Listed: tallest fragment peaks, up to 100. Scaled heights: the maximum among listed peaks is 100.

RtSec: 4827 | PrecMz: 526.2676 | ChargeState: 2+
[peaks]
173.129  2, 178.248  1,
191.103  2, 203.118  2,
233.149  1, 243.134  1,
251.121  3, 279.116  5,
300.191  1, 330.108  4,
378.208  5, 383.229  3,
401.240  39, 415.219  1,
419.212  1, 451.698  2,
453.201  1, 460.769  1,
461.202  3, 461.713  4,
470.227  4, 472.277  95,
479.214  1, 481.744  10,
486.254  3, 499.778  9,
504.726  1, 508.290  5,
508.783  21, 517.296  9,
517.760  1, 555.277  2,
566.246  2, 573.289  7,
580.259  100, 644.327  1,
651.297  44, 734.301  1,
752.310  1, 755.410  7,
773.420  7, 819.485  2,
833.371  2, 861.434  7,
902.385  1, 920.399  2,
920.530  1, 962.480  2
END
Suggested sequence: FMPGFAPLTA
Conf.: 0.99
Chemical formula: C51H74N10O12S; Monoisotopic mass: 1050.5208 Da; Mass error: -0.2 ppm; Bonds covered: 5 of 9; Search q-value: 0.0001; Stretches of unproven order: F1-M2, P3-F5, P7-L8
What each peak is:
191.103	y2
251.121	a2
279.116	b2
383.229	y4-H2O
401.240	y4
472.277	y5
517.760	precursor-NH3^2
580.259	b5
651.297	b6
755.410	y8-H2O
773.420	y8
861.434	b8
962.480	b9

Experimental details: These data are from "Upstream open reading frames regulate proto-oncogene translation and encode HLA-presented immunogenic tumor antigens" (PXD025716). The sample analysed here came from Homo sapiens. Conditions of this sample: material: CD34-enriched hematopoietic progenitor cells from mobilized blood; clinical group: benign (no hematological malignancy); extract: HLA class I peptides (W6/32 immunoaffinity); method: nano-LC-MS/MS, Orbitrap Fusion Lumos, CID, positive. The analysis was done without digesting the sample with a protease. Fragmentation was done with CID.